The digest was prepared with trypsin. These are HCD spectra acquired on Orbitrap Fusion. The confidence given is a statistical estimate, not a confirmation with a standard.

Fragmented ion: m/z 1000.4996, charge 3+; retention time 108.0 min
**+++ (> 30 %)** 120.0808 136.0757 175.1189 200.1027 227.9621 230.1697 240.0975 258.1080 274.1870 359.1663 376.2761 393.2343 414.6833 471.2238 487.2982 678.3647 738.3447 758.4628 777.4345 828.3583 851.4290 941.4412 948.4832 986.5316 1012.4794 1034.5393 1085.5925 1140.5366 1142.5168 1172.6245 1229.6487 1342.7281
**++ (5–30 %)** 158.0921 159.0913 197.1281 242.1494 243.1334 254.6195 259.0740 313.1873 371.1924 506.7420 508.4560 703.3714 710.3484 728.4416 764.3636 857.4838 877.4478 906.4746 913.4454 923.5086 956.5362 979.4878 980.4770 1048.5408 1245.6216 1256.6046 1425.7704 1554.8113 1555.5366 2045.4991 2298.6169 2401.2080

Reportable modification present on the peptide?
Yes. Modification entry: a TMT 6/10/11-plex tag on the N-terminus, carbamidomethylation on C2, oxidation on M3 and oxidation on M11.

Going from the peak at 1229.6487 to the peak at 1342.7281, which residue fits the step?
Gap of 113.0794 observed, consistent with residue mass 113.0841 for leucine or isoleucine (L/I).

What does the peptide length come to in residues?
Residue count: 23.

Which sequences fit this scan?
[+229.1629]-YC[+57.0215]M[+15.9949]QLAQIQEM[+15.9949]IGSVEEQLAQLR [almost certain, 99%]

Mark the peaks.
y(11): 1229.65
b(7): 1140.54
whole tag: 230.17
b(4): 828.36
b(6): 1012.48
y(1): 175.12
y(8): 986.53
Imm-Y: 136.08
y(12): 1342.73
y(10): 1172.62
y(9): 1085.59
b(6)-CH4SO: 948.48
b(1): 393.23
b(5): 941.44
y(4): 487.30
y(13)-CH4SO: 1425.77
y(14)-CH4SO: 1554.81
y(7): 857.48
b(4)-CH4SO: 764.36
y(6): 728.44
b(5)-CH4SO: 877.45
a(5): 913.45
y(1)-NH3: 158.09
int. QLA: 313.19
int. IQE: 371.19

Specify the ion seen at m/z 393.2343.
The annotation at m/z 393.2343 is b(1), which stands for the first residue (Y), charge 1+.

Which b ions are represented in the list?
b1, b4, b5, b6 and b7.